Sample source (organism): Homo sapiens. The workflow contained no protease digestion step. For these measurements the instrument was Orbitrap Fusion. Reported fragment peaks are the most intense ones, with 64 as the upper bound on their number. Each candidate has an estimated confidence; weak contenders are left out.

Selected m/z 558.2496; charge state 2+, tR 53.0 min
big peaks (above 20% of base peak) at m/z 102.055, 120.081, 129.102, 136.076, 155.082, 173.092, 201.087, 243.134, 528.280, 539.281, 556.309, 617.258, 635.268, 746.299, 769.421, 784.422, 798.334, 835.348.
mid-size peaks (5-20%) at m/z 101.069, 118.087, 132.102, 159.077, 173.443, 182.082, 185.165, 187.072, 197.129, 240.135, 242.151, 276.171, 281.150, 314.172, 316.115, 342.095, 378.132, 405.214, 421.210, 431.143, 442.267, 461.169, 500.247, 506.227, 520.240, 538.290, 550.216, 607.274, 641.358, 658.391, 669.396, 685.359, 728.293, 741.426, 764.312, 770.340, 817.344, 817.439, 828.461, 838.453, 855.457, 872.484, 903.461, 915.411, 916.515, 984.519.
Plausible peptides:
#1 AEDDFKEYV, 0.99
PTMs: none
Molecular formula: C50H70N10O19
Precursor mass error: +2.5 ppm
Matched intensity: 37%
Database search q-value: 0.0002
Organism: Homo sapiens
Residues whose order the peaks leave open: A1-E2, K6-E7
Peak labels:
102.055: E immonium
118.087: y1
120.081: F immonium
136.076: Y immonium
173.092: a2
201.087: b2
281.150: y2
316.115: b3
378.132: internal DDF
405.214: internal FKE
421.210: internal KEY
431.143: b4
506.227: internal DDFK
520.240: internal DFKE
538.290: y4
685.359: y5
817.344: b7-H2O
835.348: b7
915.411: y7